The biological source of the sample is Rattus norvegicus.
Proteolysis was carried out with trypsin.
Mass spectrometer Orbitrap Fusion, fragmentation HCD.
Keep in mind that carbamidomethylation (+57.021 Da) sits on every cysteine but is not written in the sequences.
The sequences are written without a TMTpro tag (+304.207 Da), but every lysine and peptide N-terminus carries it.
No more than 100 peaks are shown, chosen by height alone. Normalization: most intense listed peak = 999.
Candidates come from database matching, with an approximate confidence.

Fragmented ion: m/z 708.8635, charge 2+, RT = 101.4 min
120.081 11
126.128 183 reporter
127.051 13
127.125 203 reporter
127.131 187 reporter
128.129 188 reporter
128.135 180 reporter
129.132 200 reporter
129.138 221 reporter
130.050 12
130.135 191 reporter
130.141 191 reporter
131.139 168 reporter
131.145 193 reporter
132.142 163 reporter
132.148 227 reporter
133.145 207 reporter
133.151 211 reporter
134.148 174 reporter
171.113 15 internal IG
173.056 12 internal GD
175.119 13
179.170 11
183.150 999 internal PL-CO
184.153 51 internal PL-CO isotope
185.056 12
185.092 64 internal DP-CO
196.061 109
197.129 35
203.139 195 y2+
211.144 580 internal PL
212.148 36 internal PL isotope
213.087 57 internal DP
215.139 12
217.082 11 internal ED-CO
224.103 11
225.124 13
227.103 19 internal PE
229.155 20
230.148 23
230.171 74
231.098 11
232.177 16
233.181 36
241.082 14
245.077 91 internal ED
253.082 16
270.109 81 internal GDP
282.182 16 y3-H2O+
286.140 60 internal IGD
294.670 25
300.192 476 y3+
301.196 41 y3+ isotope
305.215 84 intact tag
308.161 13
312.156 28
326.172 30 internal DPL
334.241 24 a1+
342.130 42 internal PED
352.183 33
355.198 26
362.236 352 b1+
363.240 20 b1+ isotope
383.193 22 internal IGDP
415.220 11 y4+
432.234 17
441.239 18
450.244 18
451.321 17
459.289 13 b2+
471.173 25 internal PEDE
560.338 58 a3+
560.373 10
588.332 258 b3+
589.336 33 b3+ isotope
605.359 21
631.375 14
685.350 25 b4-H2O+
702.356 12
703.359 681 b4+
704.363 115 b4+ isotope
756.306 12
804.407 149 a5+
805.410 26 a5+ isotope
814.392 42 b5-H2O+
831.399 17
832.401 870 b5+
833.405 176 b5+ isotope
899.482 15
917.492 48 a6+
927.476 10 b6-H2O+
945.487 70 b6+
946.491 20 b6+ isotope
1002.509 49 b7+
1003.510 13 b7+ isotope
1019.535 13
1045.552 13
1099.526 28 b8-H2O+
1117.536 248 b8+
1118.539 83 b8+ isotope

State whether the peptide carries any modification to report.
No, none to report.

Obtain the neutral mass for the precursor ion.
1415.712 Da, calculated as (m/z − 1.00728) × 2.

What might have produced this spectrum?
GPEDEIGDPLA
Conf.: 0.99

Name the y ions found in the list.
y2, y3 and y4.

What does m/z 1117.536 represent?
The peak at m/z 1117.536 comes from b8+, that is, the first 8 residues (GPEDEIGD), charge 1+.

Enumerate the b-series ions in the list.
b1, b2, b3, b4, b5, b6, b7 and b8.

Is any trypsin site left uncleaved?
Zero missed sites.